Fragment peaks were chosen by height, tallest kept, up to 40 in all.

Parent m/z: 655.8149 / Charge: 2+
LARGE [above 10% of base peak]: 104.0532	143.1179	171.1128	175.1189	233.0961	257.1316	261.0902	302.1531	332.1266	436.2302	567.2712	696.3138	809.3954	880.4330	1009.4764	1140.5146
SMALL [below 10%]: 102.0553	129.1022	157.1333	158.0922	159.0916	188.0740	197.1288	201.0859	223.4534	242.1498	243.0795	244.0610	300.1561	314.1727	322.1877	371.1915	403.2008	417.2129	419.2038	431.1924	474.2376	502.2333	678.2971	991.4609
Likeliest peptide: GIMEALEMNFR
Conf.: high, 99%
PTMs: none | Calculated monoisotopic mass: 1309.6159 Da | Precursor error: -0.5 ppm | Matched intensity: 94% | Cleavages seen: 9 of 10 | Protein's organism: Nitrososphaera viennensis
Fragment matches: imm E = 102.0553, imm M = 104.0532, a2 = 143.1179, y1-NH3 = 158.0922, b2 = 171.1128, y1 = 175.1189, internal-EA = 201.0859, internal-ME-CO = 233.0961, internal-ME-H2O = 243.0795, internal-ME = 261.0902, b3 = 302.1531, internal-EAL = 314.1727, y2 = 322.1877, internal-MEA = 332.1266, a4 = 403.2008, y3-NH3 = 419.2038, b4 = 431.1924, y3 = 436.2302, a5 = 474.2376, b5 = 502.2333, y4 = 567.2712, y5-H2O = 678.2971, y5 = 696.3138, y6 = 809.3954, y7 = 880.4330, y8-H2O = 991.4609, y8 = 1009.4764, y9 = 1140.5146

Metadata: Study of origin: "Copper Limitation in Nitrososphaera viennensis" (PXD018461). The sample originates from Nitrososphaera viennensis EN76. Biomass filtered, bead-beating lysis, TRIzol protein extraction, methanol/acetone wash, in-solution Lys-C/trypsin digestion, desalting; 0.5 µg peptides on EASY-Spray C18, label-free DDA HCD on Q Exactive Plus. Enzyme: trypsin. Instrument | Q Exactive Plus. Charge deconvolution was applied to those fragments whose charge was readable.